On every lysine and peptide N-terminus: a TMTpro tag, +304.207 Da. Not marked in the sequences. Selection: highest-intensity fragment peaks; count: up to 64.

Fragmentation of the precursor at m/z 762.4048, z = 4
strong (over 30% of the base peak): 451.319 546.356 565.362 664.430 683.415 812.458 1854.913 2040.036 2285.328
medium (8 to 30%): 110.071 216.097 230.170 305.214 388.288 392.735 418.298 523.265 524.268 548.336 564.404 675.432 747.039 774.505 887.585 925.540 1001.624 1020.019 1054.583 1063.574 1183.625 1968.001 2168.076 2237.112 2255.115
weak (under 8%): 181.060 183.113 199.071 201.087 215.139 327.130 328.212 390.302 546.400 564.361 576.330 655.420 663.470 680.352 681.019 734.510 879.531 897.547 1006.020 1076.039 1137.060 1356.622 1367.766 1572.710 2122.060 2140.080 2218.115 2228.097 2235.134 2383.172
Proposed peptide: IQHELEEAEERADIAESQVNK, 50% / LQHELEEAEERADIAESQVNK, 50%
Neutral mass: 3045.590 Da
Identified fragments for the leading candidate: imm H (110.071), internal EA (201.087), internal SQ (216.097), tag ion (305.214), a1 (390.302), b1 (418.298), y1 (451.319), b2 (546.356), y2-NH3 (548.336), y2 (565.362), a3 (655.420), y3 (664.430), b15+++ (680.352), b3 (683.415), b4 (812.458), a5 (897.547), b5 (925.540), b15++ (1020.019), b6 (1054.583), b7 (1183.625), b13 (1854.913), b14 (1968.001), y16 (2122.060), a16 (2140.080), b16 (2168.076), y17-NH3 (2218.115), y17 (2235.134), b17-H2O (2237.112), b17 (2255.115), b18 (2383.172)

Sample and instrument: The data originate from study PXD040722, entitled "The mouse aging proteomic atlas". The biological material was derived from Mus musculus. Experimental condition: strain: C57BL/6J; genotype: wild type; mixed in run: ages 6, 15, 24 and 30 months. The sample was digested using trypsin. Acquisition instrument: Orbitrap Fusion Lumos.